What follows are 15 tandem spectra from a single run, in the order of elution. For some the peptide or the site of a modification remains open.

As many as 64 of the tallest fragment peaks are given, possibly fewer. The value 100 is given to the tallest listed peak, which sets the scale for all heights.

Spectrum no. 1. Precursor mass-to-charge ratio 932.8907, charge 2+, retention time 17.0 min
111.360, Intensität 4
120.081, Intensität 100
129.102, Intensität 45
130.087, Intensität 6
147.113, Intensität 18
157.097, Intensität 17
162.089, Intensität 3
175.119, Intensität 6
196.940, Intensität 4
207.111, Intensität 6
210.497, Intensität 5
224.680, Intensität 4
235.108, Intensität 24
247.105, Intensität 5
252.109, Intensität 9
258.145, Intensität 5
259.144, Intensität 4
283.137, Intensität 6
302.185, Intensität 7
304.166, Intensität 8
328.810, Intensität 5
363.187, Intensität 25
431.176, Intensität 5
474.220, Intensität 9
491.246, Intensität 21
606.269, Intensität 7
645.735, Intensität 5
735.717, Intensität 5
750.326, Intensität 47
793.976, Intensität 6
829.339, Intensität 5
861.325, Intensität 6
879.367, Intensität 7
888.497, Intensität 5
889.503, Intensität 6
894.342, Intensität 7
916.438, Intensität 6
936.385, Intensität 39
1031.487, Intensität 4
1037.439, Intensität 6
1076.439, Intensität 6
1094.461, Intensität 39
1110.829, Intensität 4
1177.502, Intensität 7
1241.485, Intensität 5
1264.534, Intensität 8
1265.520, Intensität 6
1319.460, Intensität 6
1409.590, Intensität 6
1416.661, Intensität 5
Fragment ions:
Imm-F	120.081
a2	129.102
y1-NH3	130.087
y1	147.113
b2	157.097
internal-FS-CO	207.111
internal-FS	235.108
y2-H2O	258.145
b3	304.166
y3	363.187
y4-NH3	474.220
y4	491.246
y5	606.269
y7	750.326
y8	879.367
y9	936.385
y10	1037.439
y11-H2O	1076.439
y11	1094.461
y12-CH4SO	1177.502
y12	1241.485
y13-CH4SO	1264.534
Possible sequences:
1. GVFSGSSM[Oxidation]GTGEGSDQSEK as its M+2 isotope	very strong, 99%

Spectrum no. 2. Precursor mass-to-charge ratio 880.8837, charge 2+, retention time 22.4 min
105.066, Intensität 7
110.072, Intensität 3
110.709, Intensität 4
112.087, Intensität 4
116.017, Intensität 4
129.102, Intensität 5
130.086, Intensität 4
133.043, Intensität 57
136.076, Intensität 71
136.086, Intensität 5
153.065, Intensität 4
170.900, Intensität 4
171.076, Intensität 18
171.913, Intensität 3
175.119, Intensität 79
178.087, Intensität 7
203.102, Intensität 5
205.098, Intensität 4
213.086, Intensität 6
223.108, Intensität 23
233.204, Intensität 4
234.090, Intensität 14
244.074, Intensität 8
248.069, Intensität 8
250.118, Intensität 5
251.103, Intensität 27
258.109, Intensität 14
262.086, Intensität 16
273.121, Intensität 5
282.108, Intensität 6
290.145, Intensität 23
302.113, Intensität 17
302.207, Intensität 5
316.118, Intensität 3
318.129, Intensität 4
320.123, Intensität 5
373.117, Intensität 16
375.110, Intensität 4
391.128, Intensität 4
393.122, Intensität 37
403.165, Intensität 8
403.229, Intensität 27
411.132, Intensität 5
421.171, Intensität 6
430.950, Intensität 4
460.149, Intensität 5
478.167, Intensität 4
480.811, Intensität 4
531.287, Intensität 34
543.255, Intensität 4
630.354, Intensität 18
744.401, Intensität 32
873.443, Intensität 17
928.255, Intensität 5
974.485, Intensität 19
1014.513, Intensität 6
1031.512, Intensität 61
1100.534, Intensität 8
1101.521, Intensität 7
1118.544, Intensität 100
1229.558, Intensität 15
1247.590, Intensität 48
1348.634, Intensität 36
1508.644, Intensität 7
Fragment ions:
Imm-R-NH3	112.087
Imm-C(cam)	133.043
Imm-Y	136.076
y1	175.119
a2	223.108
internal-C[Carbamidomethyl]T-CO	234.090
internal-C[Carbamidomethyl]T-H2O	244.074
internal-SC[Carbamidomethyl]	248.069
b2	251.103
internal-C[Carbamidomethyl]T	262.086
y2-NH3	273.121
y2	290.145
internal-TES	318.129
internal-C[Carbamidomethyl]TE-H2O	373.117
internal-C[Carbamidomethyl]TE	391.128
b3-H2O	393.122
y3	403.229
b3	411.132
y4	531.287
y5	630.354
y6	744.401
y7	873.443
y8	974.485
y9	1031.512
y10-H2O	1100.534
y10-NH3	1101.521
y10	1118.544
y11	1247.590
y12	1348.634
y13	1508.644
Possible sequences:
1. YSC[Carbamidomethyl]TESGTENVQLDR as its M+2 isotope	very strong, 99%

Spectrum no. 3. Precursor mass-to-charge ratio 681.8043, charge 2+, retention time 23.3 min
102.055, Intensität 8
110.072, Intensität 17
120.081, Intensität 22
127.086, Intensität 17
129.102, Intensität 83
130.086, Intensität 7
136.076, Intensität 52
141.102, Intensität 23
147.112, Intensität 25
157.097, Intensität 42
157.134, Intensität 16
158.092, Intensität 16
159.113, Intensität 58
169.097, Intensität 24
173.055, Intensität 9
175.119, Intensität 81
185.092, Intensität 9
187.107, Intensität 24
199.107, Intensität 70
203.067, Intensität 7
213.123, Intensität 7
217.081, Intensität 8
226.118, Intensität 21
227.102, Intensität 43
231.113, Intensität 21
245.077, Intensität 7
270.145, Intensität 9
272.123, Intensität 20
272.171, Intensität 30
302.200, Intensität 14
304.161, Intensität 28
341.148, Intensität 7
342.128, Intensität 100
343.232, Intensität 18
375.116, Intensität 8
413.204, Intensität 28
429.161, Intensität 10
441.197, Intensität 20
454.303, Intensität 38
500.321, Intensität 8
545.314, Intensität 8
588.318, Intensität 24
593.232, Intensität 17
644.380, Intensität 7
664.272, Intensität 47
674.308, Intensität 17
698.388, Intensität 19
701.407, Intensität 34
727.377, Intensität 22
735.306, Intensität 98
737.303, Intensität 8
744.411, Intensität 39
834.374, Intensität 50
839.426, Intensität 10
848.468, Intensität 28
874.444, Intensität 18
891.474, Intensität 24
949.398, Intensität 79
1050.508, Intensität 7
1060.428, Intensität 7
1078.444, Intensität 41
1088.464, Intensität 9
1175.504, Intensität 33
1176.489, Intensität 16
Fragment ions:
Imm-E	102.055
y1-NH3	158.092
a2	159.113
b2-H2O	169.097
y1	175.119
b2	187.107
y2	304.161
internal-PED	342.128
b4	413.204
internal-SPED	429.161
internal-PEDV	441.197
y4	593.232
y5	664.272
y6	735.306
y7	834.374
y8	949.398
y9-H2O	1060.428
y9	1078.444
y10	1175.504
Possible sequences:
1. VSPEDVAAC[Carbamidomethyl]EER as its M+1 isotope	very strong, 99%

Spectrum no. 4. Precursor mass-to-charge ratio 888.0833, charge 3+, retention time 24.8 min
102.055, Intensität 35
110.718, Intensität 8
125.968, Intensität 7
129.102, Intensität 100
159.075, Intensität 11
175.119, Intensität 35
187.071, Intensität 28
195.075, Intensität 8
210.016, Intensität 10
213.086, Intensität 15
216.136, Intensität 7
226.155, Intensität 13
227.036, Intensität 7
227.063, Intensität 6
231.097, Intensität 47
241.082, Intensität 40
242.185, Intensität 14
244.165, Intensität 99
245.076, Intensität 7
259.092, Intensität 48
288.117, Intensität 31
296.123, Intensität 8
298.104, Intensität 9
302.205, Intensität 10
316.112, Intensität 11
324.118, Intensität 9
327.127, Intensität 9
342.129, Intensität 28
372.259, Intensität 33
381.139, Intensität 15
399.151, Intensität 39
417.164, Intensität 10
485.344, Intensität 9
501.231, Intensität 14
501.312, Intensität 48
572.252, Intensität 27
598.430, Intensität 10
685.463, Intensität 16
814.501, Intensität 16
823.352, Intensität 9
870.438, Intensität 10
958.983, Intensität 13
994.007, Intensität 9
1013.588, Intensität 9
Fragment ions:
a1	102.055
y1-H2O	129.102
internal-TG	159.075
internal-GE	187.071
internal-SK	216.136
y2-H2O	226.155
a2	231.097
b2-H2O	241.082
internal-IK	242.185
y2	244.165
internal-DE	245.076
b2	259.092
internal-ETG	288.117
internal-GEE-H2O	298.104
internal-GEE	316.112
b3-H2O	342.129
y3	372.259
b4-H2O	399.151
b4	417.164
y4	485.344
internal-KEQD	501.231
y5	598.430
y6	685.463
y7	814.501
y18^2+	994.007
y9	1013.588
Possible sequences:
1. EETGEEADASKEQDEAQESIIKPK as its M+1 isotope	strong, 85%

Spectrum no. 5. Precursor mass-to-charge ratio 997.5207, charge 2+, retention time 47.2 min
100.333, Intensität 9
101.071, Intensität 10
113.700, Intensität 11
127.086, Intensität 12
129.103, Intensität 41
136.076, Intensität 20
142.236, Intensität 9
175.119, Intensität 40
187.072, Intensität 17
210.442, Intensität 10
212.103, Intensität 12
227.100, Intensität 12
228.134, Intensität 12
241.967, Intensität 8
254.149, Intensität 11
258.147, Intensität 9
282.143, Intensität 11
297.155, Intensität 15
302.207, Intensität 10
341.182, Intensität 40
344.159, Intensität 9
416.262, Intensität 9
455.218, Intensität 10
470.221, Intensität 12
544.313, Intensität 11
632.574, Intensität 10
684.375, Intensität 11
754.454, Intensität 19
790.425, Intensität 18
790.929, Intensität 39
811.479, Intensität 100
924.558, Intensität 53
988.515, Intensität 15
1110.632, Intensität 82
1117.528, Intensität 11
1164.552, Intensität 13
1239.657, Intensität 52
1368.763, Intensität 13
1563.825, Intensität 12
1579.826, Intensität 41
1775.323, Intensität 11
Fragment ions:
Imm-Q	101.071
y1	175.119
b2	187.072
internal-NP	212.103
internal-IN	228.134
b3-H2O	282.143
internal-PDK	341.182
y3	416.262
internal-PDKE	470.221
y4	544.313
y12^2+	684.375
y6	754.454
y14^2+	790.425
y14^2+ 13C	790.929
y7	811.479
y8	924.558
precursor-NH3^2+	988.515
y10	1110.632
b11-H2O	1164.552
y11	1239.657
y14	1579.826
Possible sequences:
1. EGINPDKEGEIGPIQQIR as its M+1 isotope	very strong, 99%

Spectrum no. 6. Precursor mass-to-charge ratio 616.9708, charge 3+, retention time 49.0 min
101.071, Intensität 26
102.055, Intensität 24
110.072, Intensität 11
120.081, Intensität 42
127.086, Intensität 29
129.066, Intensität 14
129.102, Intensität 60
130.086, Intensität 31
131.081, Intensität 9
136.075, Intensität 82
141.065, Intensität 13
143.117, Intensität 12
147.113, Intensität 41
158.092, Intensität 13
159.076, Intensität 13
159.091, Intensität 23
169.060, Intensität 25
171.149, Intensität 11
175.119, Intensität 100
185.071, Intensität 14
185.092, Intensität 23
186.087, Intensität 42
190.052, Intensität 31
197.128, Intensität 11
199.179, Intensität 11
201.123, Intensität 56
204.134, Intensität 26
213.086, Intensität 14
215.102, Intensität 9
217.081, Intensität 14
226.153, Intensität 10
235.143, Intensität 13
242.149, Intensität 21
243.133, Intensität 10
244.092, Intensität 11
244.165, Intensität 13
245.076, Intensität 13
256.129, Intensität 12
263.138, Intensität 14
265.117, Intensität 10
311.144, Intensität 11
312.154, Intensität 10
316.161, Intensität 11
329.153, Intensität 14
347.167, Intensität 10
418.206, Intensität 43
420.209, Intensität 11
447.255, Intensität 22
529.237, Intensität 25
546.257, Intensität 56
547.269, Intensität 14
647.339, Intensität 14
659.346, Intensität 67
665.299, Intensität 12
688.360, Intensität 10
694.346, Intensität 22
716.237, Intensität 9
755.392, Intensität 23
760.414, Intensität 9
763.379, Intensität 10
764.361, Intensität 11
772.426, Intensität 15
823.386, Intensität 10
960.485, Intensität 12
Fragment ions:
Imm-Q	101.071
Imm-E	102.055
a2	158.092
b2-NH3	169.060
y1	175.119
b2	186.087
internal-AGD	244.092
y5-NH3^2+	265.117
y3-H2O	329.153
y3	347.167
y4	418.206
y5-NH3	529.237
y5	546.257
y6	659.346
y7-NH3	755.392
y7	772.426
Possible sequences:
1. GQIEM[Oxidation]VNDTALIQAGDR as its M+2 isotope	strong, 85%

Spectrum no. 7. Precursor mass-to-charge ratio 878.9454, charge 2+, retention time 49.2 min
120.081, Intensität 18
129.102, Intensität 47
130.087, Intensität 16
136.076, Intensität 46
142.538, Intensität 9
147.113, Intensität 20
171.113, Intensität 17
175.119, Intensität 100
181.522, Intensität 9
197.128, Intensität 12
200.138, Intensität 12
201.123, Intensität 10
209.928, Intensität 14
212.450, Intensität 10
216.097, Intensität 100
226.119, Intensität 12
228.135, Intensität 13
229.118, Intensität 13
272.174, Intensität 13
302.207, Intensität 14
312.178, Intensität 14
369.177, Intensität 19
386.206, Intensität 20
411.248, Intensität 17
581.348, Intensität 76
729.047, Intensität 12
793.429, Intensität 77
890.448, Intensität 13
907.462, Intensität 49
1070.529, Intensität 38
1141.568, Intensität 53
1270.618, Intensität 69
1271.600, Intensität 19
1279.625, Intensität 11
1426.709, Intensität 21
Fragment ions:
Imm-Y	136.076
internal-LG	171.113
y1	175.119
internal-NL-CO	200.138
internal-VE-CO	201.123
b2	216.097
internal-NL	228.135
internal-VE	229.118
y2	312.178
b4-NH3	369.177
b4	386.206
y3	411.248
y5	581.348
y7	793.429
y8-NH3	890.448
y8	907.462
y9	1070.529
y10	1141.568
y11	1270.618
y13	1426.709
Possible sequences:
1. TNLGVEAYNPDGIVHR as its M+2 isotope	very strong, 99%

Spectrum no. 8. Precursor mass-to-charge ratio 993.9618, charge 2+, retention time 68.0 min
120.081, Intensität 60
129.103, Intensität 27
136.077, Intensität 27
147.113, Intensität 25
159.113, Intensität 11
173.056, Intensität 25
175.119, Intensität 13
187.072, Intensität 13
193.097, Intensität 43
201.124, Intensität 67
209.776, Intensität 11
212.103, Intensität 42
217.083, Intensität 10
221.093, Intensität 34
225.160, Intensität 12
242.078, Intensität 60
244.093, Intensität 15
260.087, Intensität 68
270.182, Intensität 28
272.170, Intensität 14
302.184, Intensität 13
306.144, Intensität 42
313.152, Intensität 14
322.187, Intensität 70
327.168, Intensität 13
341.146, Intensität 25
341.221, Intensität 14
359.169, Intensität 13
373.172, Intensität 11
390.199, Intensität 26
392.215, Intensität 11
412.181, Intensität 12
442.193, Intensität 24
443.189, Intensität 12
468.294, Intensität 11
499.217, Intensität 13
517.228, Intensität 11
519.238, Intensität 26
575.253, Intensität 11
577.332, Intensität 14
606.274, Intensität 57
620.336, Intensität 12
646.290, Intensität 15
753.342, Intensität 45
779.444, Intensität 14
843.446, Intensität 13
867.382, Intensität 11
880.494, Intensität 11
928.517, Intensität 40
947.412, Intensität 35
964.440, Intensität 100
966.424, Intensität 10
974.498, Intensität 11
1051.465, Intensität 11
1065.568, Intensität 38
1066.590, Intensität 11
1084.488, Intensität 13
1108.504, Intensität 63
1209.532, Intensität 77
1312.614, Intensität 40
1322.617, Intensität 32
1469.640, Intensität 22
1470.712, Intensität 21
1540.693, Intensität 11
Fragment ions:
Imm-F	120.081
y1-H2O	129.103
y1	147.113
b2	173.056
internal-VT	201.124
internal-PN	212.103
internal-SE	217.083
b3-H2O	242.078
internal-EN	244.093
b3	260.087
internal-TGF	306.144
b4-H2O	341.146
internal-PNF	359.169
y3-NH3	373.172
y3	390.199
b5-H2O	442.193
b6-H2O	499.217
b6	517.228
y4	519.238
y5	606.274
b7-H2O	646.290
y6	753.342
y7	867.382
y8-NH3	947.412
y8	964.440
y9	1051.465
y10	1108.504
y11	1209.532
y12	1322.617
Possible sequences:
1. DGSVTGFITGSPNFSENEK as its M+1 isotope	very strong, 99%

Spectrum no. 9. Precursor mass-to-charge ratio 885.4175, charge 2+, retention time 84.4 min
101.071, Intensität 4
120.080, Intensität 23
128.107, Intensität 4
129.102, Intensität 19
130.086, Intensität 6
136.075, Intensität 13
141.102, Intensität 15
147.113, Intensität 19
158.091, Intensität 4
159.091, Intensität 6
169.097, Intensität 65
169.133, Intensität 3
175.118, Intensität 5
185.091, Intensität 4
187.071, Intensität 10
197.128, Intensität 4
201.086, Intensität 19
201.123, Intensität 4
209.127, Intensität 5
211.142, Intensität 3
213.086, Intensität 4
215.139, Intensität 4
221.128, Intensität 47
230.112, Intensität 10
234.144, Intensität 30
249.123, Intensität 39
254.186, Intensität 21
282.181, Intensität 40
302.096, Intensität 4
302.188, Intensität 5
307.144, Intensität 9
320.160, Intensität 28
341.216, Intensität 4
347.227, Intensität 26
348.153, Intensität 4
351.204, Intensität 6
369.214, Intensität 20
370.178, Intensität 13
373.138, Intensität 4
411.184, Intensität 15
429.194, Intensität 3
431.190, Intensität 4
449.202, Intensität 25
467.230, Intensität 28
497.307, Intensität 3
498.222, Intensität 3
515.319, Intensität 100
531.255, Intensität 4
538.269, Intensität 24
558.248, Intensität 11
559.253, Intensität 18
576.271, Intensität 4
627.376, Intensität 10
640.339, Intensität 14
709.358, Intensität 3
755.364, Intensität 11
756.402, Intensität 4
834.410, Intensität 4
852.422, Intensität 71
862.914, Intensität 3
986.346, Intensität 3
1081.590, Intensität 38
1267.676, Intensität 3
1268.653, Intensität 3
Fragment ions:
y1-NH3	158.091
Imm-W	159.091
y1	175.118
b2	187.071
b3	302.096
b4	373.138
y5	627.376
y9	1081.590
y10	1267.676
Possible sequences:
1. GEDAEWPVEEPLELR as its M+1 isotope	weak, 45%

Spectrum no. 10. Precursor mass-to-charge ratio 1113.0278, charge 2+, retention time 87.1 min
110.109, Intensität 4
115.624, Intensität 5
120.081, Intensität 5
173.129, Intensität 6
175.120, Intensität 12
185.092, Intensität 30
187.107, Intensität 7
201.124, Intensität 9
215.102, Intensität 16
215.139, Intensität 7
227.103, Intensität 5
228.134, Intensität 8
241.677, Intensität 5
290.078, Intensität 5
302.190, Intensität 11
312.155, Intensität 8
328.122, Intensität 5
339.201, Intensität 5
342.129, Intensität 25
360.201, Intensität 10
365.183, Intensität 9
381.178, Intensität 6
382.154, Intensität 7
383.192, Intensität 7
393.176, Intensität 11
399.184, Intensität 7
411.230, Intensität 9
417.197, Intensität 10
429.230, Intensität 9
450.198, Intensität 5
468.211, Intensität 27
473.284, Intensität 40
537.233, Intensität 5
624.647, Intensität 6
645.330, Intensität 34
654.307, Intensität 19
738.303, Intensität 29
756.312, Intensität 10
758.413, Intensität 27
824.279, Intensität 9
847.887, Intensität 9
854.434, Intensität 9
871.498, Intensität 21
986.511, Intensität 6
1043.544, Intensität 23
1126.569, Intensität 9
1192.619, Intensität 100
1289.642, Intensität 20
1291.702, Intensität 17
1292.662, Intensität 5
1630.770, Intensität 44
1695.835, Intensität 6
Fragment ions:
y1	175.120
a2	187.107
b2	215.102
internal-PED	342.129
y3	360.201
b4	429.230
y4	473.284
y6	645.330
y7	758.413
y15^2+	847.887
y8	871.498
y10	1043.544
y12-CH4SO	1289.642
y15-CH4SO	1630.770
Possible sequences:
1. VDITTPEDYM[Oxidation]GDILGDINAR as its M+1 isotope	very strong, 99%

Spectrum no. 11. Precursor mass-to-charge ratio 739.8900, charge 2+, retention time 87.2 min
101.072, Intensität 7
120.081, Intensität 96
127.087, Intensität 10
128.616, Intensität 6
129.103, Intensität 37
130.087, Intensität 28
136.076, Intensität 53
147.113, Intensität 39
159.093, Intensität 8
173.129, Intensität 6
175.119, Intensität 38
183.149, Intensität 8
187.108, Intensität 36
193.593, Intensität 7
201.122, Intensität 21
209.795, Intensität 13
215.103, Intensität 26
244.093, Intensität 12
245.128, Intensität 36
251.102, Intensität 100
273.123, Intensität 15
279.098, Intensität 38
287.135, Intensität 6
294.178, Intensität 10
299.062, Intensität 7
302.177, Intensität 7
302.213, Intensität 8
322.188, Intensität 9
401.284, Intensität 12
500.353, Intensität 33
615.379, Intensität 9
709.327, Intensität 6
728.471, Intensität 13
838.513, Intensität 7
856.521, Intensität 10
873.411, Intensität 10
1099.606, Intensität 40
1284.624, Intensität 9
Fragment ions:
Imm-Q	101.072
Imm-Y	136.076
y1	175.119
internal-VD-CO	187.108
internal-VD	215.103
internal-DQ	244.093
a2	251.102
b2	279.098
y3	401.284
y4	500.353
y5	615.379
y6	728.471
y7-H2O	838.513
y7	856.521
y9	1099.606
Possible sequences:
1. DYVDQQLDVLIR as its M+2 isotope	very strong, 99%

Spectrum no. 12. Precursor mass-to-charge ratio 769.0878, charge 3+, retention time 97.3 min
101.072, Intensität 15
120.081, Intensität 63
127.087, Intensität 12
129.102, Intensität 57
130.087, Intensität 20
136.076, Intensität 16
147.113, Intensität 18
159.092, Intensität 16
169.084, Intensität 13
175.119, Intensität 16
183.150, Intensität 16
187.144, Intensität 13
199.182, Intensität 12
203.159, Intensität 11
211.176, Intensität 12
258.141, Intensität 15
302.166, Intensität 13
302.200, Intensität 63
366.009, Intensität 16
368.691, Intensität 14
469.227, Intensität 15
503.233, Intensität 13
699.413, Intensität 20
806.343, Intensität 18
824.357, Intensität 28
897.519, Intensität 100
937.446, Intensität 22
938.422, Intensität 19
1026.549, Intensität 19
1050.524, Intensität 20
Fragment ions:
y1	175.119
b9^2+	469.227
y7	699.413
b8-H2O	806.343
b8	824.357
y9	897.519
b9	937.446
y10	1026.549
b10	1050.524
Possible sequences:
1. HDALDASNLLLLEPTPSGIVAR as its M+3 isotope	strong, 90%

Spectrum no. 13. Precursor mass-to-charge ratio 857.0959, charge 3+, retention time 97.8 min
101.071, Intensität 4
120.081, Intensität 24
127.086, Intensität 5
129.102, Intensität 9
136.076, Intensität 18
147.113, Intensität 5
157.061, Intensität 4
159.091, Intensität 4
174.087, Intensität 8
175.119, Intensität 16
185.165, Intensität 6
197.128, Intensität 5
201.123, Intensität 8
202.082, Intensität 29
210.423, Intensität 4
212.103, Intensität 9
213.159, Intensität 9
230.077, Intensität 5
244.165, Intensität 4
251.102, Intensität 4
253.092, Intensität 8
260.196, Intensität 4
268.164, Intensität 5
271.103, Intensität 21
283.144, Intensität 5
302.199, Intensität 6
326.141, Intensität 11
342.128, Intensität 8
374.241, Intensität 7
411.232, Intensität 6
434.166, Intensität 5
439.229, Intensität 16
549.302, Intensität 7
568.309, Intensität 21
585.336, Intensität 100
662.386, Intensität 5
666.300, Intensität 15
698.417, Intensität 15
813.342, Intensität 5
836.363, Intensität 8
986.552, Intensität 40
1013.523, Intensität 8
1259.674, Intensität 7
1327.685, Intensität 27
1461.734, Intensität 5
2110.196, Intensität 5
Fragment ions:
Imm-W	159.091
y1	175.119
internal-PED	342.128
y5	549.302
y6	662.386
b6	666.300
b8-H2O	836.363
y9	986.552
y12	1327.685
Possible sequences:
1. GHGDWITSLATTPEDPNLLLSSSR as its M+2 isotope	strong, 90%

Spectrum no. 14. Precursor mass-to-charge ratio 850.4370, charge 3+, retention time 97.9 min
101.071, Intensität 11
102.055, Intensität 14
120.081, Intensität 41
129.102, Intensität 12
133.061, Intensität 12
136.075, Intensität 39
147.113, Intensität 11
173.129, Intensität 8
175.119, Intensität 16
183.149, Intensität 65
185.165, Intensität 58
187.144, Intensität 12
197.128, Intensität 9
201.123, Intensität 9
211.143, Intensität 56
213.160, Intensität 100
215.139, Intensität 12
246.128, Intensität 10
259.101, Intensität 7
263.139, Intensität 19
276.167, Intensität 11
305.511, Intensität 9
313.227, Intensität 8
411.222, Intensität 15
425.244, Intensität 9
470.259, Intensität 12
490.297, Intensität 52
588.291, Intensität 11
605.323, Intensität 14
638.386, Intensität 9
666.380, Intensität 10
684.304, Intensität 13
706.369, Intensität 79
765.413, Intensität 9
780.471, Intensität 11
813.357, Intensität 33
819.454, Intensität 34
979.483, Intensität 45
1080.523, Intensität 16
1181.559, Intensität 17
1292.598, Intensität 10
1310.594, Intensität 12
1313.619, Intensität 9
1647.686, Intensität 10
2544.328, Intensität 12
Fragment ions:
Imm-E	102.055
y1	175.119
internal-PI-CO	183.149
a2	185.165
internal-IT-CO	187.144
internal-VP	197.128
internal-PI	211.143
b2	213.160
internal-IT	215.139
y2	276.167
internal-PIAE	411.222
y4	490.297
y5-NH3	588.291
y5	605.323
y6	706.369
y7	819.454
y8	979.483
y9	1080.523
y11-H2O	1292.598
Possible sequences:
1. VLVPIAEGSEEIETTC[Carbamidomethyl]ITDTLTR as its M+2 isotope	strong, 90%

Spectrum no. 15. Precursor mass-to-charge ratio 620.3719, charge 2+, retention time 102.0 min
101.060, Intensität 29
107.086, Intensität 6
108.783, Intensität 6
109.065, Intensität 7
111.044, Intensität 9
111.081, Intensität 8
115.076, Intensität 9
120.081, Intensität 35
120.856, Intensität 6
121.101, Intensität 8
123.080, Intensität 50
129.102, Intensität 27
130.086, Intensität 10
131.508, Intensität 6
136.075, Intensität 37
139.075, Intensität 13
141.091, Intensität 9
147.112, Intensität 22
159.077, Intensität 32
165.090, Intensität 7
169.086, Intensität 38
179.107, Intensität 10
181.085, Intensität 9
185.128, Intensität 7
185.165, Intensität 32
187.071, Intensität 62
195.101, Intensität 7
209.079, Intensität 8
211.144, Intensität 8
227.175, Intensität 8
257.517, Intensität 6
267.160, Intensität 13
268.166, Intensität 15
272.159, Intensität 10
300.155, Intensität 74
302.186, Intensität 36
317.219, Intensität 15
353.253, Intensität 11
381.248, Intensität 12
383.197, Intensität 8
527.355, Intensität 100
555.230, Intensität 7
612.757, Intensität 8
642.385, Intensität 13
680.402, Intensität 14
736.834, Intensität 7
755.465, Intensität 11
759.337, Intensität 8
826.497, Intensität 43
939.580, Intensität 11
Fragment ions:
y1-H2O	129.102
y1-NH3	130.086
y1	147.112
a2	159.077
internal-AL	185.128
b2	187.071
internal-PL	211.144
internal-LL	227.175
internal-PLG	268.166
a3	272.159
b3	300.155
y3	317.219
internal-PLGI	381.248
y5	527.355
y6	642.385
y7	755.465
y8	826.497
y9	939.580
Possible sequences:
1. DALLAIDPLGIK as its M+1 isotope	very strong, 99%

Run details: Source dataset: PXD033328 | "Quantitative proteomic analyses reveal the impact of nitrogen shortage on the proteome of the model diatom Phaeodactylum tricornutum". The sample derives from Phaeodactylum tricornutum. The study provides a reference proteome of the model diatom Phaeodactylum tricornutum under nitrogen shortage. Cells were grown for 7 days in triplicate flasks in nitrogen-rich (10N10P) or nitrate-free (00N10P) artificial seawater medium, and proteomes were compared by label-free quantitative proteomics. Experimental condition: strain: Pt1 CCMP2561; material: cells; time: 7 days. enzyme=trypsin. Which instrument and fragmentation? Q Exactive HF and HCD.